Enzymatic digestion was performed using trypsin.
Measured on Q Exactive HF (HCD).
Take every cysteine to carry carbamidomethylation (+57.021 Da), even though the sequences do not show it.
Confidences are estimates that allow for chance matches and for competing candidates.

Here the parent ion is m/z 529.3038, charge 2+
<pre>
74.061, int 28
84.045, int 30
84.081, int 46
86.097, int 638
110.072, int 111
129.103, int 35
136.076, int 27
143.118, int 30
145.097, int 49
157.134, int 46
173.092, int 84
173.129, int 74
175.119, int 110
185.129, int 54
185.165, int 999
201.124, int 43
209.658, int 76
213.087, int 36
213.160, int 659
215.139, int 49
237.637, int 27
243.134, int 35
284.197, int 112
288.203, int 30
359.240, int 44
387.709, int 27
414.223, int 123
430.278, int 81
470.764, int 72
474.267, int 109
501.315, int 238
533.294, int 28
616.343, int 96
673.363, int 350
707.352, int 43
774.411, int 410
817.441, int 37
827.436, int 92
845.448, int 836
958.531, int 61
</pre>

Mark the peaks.
74.06 [imm T], 86.10 [imm L/I], 145.10 [int(AT-CO)], 157.13 [int(LA-CO)], 173.09 [int(AT)], 175.12 [y1+], 185.13 [int(LA)], 185.17 [a2+], 213.16 [b2+], 284.20 [b3+], 288.20 [y2+], 359.24 [y3+], 387.71 [y8++], 414.22 [y9-H2O++], 430.28 [y4+], 470.76 [y10-H2O++], 501.32 [y5+], 616.34 [y6+], 673.36 [y7+], 774.41 [y8+], 827.44 [y9-H2O+], 845.45 [y9+], 958.53 [y10+]

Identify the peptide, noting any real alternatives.
VLATGDAAALR
Probability: 99%